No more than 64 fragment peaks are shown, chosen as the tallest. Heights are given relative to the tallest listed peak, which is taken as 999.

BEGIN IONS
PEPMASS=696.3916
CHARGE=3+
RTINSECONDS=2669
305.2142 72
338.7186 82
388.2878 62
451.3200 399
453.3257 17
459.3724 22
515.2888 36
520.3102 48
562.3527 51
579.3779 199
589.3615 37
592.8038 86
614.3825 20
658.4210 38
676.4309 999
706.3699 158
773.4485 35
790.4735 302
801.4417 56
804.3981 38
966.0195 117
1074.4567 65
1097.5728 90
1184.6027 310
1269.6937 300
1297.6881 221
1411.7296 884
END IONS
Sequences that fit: {"[TMTpro]-ERAC[Carbamidomethyl]YLSINPQK[TMTpro]": 0.99}
Chemical formula: C79[13C]14H153N21[15N]4O26S | Calculated mass: 2086.1490 Da | Error: +1.9 ppm | Backbone bonds with an ion: 6 of 11 | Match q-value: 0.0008 | Neutral mass: 2086.153 Da
Fragment ions: 305.21 -> cleaved tag; 338.72 -> y3++; 451.32 -> y1; 579.38 -> y2; 592.80 -> b7++; 658.42 -> y3-H2O; 676.43 -> y3; 706.37 -> b9++; 773.45 -> y4-NH3; 790.47 -> y4; 804.40 -> b4-NH3; 1097.57 -> b6; 1184.60 -> b7; 1269.69 -> a8; 1297.69 -> b8; 1411.73 -> b9

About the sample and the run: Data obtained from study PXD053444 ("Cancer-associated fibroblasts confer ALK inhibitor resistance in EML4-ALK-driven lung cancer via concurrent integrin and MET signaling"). Biological source: Homo sapiens. Digestion enzyme: trypsin. MS used: Q Exactive.